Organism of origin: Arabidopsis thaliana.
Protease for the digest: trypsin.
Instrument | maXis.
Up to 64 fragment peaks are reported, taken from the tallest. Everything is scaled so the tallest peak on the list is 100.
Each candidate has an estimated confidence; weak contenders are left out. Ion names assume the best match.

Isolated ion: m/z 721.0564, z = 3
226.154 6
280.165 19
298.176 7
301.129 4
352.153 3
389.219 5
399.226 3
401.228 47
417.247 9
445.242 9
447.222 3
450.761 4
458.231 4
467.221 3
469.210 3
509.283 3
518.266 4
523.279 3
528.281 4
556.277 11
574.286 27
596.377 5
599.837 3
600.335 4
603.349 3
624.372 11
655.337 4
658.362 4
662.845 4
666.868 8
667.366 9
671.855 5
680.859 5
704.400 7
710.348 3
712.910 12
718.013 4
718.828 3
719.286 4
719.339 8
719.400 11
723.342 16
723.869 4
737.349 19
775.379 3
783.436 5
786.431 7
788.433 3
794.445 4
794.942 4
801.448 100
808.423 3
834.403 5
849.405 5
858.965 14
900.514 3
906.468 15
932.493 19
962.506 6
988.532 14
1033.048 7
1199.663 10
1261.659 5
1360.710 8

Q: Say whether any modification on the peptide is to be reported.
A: No, none to report.

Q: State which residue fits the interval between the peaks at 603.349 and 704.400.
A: The difference is 101.051, which corresponds to threonine (T), residue mass 101.048.

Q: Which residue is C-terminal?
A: That is lysine (K).

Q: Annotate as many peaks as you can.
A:
* 801.448 = y8
* 401.228 = y8(2+)
* 574.286 = b5
* 932.493 = y17(2+)
* 737.349 = b6
* 280.165 = b3-18
* 858.965 = y16(2+)
* 712.910 = y14(2+)
* 624.372 = internal PKPTTV
* 556.277 = b5-18
* 1199.663 = y12
* 445.242 = b4
* 417.247 = a4
* 719.339 = b6-18
* 1360.710 = b12
* 298.176 = b3
* 704.400 = y7
* 226.154 = internal PK
* 962.506 = b8
* 680.859 = b12(2+)
* 671.855 = b12-18(2+)
* 1261.659 = b11
* 783.436 = y8-18
* 389.219 = internal YPK
* 834.403 = b7
* 794.942 = y15(2+) isotope
* 450.761 = y9(2+)
* 600.335 = y12(2+)
* 794.445 = y15(2+)
* 399.226 = internal PTTV
* 603.349 = y6
* 900.514 = y9

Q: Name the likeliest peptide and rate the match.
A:
  PSLFEYPKPTTVPTANTAVK - confident, 99%

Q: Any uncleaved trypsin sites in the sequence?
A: No site was missed.